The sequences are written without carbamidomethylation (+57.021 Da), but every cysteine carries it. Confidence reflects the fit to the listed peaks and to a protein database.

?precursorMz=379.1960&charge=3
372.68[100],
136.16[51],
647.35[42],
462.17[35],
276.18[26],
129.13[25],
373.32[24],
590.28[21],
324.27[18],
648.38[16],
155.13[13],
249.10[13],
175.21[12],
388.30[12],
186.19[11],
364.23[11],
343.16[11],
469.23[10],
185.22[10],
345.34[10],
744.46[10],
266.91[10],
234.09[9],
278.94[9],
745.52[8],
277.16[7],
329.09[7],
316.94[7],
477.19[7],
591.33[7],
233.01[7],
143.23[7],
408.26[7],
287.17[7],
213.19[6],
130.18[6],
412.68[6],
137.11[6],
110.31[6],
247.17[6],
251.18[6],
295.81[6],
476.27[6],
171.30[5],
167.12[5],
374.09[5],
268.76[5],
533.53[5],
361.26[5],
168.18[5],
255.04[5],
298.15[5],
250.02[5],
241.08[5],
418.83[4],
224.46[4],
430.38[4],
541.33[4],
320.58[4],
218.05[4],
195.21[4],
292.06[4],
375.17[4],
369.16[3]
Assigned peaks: 175.21 y1, 276.18 y2, 462.17 y4, 590.28 y5, 295.81 y5++, 647.35 y6, 324.27 y6++, 744.46 y7, 372.68 y7++, 430.38 y8++, 249.10 a2 or y7+++, 136.16 immonium Y, 591.33 y5 iso1, 648.38 y6 iso1
Peptide call: LYDPGKGETR
Est. probability: 0.99
Modifications: none; Monoisotopic mass: 1134.5669 Da; Precursor mass error: -0.7 ppm; Cleavages seen: 7 of 9; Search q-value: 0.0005; From protein: Aspartyl/glutamyl-tRNA(Asn/Gln) amidotransferase subunit B (gatB, A9VWZ8); Position in protein: 264-273; Organism: Methylorubrum extorquens; Residues whose order the peaks leave open: L1-Y2, G7-E8

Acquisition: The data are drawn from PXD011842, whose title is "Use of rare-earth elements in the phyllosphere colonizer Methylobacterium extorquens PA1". The sample analysed here came from Methylorubrum extorquens PA1. Sample details: strain: PA1; material: bacterial cells. The digesting enzyme was trypsin. For these measurements the instrument was Orbitrap Fusion and fragmentation was done by HCD. MS2 resolution: low (0.5 m/z tolerance).